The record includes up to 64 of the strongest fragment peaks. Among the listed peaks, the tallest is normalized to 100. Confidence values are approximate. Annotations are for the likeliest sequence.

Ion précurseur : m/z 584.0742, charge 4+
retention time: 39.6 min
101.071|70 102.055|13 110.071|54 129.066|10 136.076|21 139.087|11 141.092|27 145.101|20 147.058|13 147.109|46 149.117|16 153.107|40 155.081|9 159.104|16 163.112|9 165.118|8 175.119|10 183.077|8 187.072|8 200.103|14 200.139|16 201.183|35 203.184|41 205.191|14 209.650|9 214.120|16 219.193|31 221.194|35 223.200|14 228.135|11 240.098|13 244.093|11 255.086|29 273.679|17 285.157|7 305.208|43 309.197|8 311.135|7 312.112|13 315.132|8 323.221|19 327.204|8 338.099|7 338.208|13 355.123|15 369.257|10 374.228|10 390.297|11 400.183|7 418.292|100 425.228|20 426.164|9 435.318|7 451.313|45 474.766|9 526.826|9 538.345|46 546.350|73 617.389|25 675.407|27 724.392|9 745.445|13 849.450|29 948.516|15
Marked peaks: {"451.31": "y1 +K[iTRAQ8plex]", "538.35": "y2 +S", "675.41": "y3 +H", "338.21": "y3^2", "849.45": "y4 +C[Propionamide]", "425.23": "y4^2", "948.52": "y5 +V", "474.77": "y5^2", "418.29": "b1 +[iTRAQ8plex]-L", "546.35": "b2 +Q", "617.39": "b3 +A", "745.45": "b4 +Q", "390.30": "a1", "400.18": "int. DAVN", "101.07": "imm(Q)", "110.07": "imm(H)", "305.21": "whole tag"}
Top hit: [iTRAQ8plex]-LQAQQDAVNIVC[Propionamide]HSK[iTRAQ8plex]
Confidence: fairly confident
Theoretical neutral mass: 2332.2783 Da | Error: -4.5 ppm | Bond coverage: 9 of 14 | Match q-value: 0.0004 | Precursor neutral mass: 2332.268 Da

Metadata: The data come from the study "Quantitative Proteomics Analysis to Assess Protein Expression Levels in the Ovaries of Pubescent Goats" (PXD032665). Derived from Capra hircus. Sample conditions: strain: Anhui white goat; material: ovary; itraq mix: prepubertal and pubertal ovaries. The protein sample was treated with trypsin for digestion. Instrument of acquisition: Q Exactive HF.